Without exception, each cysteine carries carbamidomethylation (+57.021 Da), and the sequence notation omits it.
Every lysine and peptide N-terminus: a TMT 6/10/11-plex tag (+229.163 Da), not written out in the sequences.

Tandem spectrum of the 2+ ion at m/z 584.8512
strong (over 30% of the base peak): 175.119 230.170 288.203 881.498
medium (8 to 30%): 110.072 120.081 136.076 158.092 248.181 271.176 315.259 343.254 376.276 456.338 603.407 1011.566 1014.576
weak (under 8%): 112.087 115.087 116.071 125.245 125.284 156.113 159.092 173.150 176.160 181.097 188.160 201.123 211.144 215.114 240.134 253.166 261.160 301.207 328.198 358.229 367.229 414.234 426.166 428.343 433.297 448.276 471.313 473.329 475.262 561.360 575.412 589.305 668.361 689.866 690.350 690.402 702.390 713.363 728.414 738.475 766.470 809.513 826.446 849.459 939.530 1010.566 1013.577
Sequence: LLFYDLR [0.95]
Theoretical neutral mass: 1167.6855 Da
Share of listed intensity explained: 65%
Bond coverage: 6 of 6
Neutral mass: 1167.688 Da
Order not fixed by the main ion series: none
Fragment ions: 112.087 is Imm-R-NH3, 120.081 is Imm-F, 136.076 is Imm-Y, 158.092 is y1-NH3, 175.119 is y1, 230.170 is tag ion, 261.160 is LF internal, 271.176 is y2-NH3, 288.203 is y2, 315.259 is a1, 343.254 is b1, 426.166 is FYD internal, 428.343 is a2, 456.338 is b2, 575.412 is a3, 603.407 is b3, 713.363 is y5, 738.475 is a4, 766.470 is b4, 826.446 is y6, 881.498 is b5

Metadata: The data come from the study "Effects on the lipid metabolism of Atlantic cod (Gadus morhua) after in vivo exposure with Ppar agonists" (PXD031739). Sample species: Gadus morhua. Sample conditions: material: liver. Enzyme used for proteolysis: trypsin. Run on Q Exactive, fragmented with HCD.